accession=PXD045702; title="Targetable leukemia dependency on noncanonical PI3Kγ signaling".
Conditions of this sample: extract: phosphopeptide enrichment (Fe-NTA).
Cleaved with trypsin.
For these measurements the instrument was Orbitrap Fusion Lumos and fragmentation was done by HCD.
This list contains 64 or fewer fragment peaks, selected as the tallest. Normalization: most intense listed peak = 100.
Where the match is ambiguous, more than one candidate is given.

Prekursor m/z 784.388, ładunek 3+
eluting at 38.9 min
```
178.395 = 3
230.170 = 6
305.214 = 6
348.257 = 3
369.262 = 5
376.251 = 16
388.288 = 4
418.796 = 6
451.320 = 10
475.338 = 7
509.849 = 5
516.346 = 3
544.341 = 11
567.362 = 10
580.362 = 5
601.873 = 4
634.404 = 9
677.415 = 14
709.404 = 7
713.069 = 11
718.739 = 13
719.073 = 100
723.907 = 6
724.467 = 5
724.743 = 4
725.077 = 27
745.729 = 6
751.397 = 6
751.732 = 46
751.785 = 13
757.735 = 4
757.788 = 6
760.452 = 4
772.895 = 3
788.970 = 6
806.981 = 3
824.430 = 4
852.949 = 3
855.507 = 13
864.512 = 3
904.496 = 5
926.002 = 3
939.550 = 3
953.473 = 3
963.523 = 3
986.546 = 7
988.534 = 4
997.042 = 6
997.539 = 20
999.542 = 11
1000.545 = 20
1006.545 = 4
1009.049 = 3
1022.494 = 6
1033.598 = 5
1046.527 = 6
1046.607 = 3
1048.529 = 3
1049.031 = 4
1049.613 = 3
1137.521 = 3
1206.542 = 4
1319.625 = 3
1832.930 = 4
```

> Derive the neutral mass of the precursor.
M = (m/z − 1.00728) × 3 = 2350.142 Da.

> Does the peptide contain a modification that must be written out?
Yes: a TMTpro tag on the N-terminus, a TMTpro tag on K1, phosphorylation on S4, phosphorylation on S6 and a TMTpro tag on K11.

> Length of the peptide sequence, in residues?
Its length is 11 residues.

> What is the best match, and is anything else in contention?
[+304.2071]-K[+304.2071]VLS[+79.9663]DS[+79.9663]EDEEK[+304.2071] (secure)

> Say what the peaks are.
305.214 (tag ion), 369.262 (b1(2+)), 418.796 (b2(2+)), 451.320 (y1), 475.338 (b3(2+)), 509.849 (b4-H3PO4(2+)), 567.362 (b5-H3PO4(2+)), 580.362 (y2), 709.404 (y3), 751.732 (precursor-H3PO4(3+)), 772.895 (b8-H3PO4(2+)), 824.430 (y4), 953.473 (y5), 1022.494 (y6-H3PO4), 1137.521 (y7-H3PO4)